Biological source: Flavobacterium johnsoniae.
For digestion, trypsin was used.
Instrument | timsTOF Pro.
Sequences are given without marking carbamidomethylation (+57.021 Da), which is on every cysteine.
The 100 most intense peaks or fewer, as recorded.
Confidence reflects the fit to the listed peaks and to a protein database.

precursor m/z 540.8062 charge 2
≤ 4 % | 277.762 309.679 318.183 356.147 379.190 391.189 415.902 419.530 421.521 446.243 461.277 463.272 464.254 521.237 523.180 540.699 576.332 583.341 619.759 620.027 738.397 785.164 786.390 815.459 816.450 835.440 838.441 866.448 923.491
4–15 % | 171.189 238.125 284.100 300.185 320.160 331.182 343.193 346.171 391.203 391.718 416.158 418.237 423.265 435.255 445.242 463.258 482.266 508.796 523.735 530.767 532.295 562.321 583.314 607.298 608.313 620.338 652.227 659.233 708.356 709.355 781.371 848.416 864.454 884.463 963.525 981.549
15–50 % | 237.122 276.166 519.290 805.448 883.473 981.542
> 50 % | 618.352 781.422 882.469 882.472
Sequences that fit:
- VVTYVKDTR: secure, 99%
Theoretical neutral mass: 1079.5975 Da; Bonds covered: 7 of 8; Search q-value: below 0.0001; Protein match: Hypothetical lipoprotein (Fjoh_3180, A5FF18); Protein positions: 220-228; Species: Flavobacterium johnsoniae; Measured neutral mass: 1079.598 Da; Residues whose order the peaks leave open: T8-R9
Fragment assignments: 276.166 y2, 309.679 y5++, 391.189 y3, 445.242 b4-H2O, 446.243 b4-H2O 13C, 463.258 b4, 482.266 y8-H2O++, 519.290 y4, 532.295 parent-NH3++, 562.321 b5, 618.352 y5, 781.422 y6, 805.448 b7, 864.454 y7-H2O, 882.469 y7, 883.473 y7 13C, 963.525 y8-H2O, 981.542 y8